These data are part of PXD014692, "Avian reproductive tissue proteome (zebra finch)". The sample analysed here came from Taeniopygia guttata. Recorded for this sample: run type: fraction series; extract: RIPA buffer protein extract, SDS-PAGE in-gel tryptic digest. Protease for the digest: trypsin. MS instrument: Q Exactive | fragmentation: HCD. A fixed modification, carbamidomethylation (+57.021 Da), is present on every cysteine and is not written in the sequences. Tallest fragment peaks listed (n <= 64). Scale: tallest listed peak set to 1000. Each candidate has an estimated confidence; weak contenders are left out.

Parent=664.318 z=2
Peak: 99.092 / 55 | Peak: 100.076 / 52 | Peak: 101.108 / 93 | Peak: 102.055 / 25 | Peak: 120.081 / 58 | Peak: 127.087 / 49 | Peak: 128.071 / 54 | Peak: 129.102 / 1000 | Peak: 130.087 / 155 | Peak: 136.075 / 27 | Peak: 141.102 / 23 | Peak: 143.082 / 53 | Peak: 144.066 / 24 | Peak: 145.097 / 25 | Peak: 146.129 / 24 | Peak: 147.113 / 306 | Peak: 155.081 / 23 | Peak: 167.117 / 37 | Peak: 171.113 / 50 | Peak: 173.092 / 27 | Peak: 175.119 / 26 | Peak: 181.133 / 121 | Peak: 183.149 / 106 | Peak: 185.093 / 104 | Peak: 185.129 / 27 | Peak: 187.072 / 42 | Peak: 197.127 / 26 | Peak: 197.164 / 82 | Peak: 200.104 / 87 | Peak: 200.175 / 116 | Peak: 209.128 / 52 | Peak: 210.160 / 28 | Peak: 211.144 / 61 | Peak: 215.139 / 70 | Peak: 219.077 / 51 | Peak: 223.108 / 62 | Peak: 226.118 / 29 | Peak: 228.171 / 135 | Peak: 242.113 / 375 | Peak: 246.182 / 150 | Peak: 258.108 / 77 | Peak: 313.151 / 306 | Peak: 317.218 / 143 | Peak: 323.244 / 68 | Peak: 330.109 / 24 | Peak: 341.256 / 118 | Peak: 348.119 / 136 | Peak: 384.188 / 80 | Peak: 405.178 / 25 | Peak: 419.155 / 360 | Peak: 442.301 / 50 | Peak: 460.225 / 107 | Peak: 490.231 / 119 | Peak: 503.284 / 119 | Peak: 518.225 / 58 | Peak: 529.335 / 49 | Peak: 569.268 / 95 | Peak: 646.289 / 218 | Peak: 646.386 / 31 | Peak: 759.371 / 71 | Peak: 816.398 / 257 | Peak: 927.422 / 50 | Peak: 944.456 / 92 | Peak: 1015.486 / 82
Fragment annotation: 102.055: imm E, 175.119: y1, 185.093: b2, 200.104: internal AGA, 242.113: b3, 313.151: b4, 384.188: b5, 460.225: y6, 569.268: b7, 646.289: y8, 759.371: y9, 816.398: y10, 927.422: y11-NH3, 944.456: y11, 1015.486: y12
Sequence: [+42.0106]-AAGAAQGLGEGGGGGR
Probability correct: 99%
PTMs: acetylation on the N-terminus; Formula: C52H86N20O21; Calculated mass: 1326.6276 Da; Matched intensity: 30%; From protein: COMM domain-containing protein 5 (COMMD5, H0YYK8); Protein's organism: Taeniopygia guttata; Observed mass: 1326.621 Da